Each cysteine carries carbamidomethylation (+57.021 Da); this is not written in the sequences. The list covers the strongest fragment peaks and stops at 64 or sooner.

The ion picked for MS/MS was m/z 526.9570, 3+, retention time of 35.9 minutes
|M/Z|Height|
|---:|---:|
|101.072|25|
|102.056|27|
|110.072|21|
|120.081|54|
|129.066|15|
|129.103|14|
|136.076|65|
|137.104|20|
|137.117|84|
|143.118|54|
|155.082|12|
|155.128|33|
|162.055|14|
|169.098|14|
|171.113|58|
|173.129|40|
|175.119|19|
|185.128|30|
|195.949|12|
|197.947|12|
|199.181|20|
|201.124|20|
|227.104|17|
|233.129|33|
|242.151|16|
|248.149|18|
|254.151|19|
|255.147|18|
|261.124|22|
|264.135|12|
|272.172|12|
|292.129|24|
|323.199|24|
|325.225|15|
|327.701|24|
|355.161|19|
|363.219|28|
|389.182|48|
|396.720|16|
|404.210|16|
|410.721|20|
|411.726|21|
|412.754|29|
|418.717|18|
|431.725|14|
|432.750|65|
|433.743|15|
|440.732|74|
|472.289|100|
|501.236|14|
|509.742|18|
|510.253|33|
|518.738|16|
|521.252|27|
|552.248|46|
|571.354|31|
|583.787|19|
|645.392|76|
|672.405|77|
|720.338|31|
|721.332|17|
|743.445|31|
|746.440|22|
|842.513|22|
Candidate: PYQYPALTPEQK[Label:13C(6)15N(2)]K[Label:13C(6)15N(2)]
Confidence in the match: 0.99
Calculated mass: 1577.8424 Da
Precursor error: +4.3 ppm
Cleavages seen: 7 of 12
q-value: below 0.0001
Observed mass: 1577.849 Da
Residues the ladder does not order: P1-Y2, P5-A6, P9-K12
Identified fragments: 137.12 (y1-H2O), 645.39 (y5), 136.08 (Y immonium), 389.18 (b3), 552.25 (b4), 233.13 (a2), 155.13 (y1), 720.34 (b6), 102.06 (E immonium), 101.07 (Q immonium), 323.20 (y5²⁺), 746.44 (y6), 261.12 (b2), 355.16 (internal PEQ)

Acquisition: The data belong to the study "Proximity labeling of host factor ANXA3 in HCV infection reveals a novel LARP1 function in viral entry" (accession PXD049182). Conditions of this sample: organism: Homo sapiens; hepatitis C virus; strain: Huh7.5; material: cell lysate streptavidin pull-down; extract: biotinylated proteins, streptavidin enrichment, in-gel trypsin digest. Protease used: trypsin. Data were collected with HCD fragmentation on Q Exactive.